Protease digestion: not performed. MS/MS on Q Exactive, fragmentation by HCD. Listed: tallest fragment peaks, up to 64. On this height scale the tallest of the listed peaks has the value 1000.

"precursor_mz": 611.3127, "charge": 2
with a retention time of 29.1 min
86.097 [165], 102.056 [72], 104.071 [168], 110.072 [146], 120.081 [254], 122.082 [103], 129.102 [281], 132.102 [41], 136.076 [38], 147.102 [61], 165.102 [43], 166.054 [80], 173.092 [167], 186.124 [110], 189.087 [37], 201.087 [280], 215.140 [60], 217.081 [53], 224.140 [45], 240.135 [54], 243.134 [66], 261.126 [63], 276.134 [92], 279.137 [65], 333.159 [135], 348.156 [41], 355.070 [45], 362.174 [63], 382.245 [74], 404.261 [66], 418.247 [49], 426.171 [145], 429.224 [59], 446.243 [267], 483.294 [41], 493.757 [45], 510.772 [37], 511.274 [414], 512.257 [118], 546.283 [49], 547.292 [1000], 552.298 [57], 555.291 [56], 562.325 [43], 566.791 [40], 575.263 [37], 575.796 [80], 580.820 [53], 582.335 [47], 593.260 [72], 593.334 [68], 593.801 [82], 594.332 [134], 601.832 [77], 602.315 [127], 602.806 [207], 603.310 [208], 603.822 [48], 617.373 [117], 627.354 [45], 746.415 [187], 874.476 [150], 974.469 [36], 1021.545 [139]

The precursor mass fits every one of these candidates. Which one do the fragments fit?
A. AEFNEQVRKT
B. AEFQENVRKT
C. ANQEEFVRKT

B

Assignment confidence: 0.99
Ion assignments:
- 102.056: y1-18
- 120.081: immonium F
- 173.092: a2
- 201.087: b2
- 348.156: b3
- 404.261: y3
- 429.224: y7-17(2+)
- 511.274: y8(2+)
- 566.791: y9-18(2+)
- 575.796: y9(2+)
- 602.315: p-18(2+)
- 602.806: p-17(2+)
- 603.310: p-17(2+) 13C
- 617.373: y5
- 746.415: y6
- 874.476: y7
- 974.469: b8
- 1021.545: y8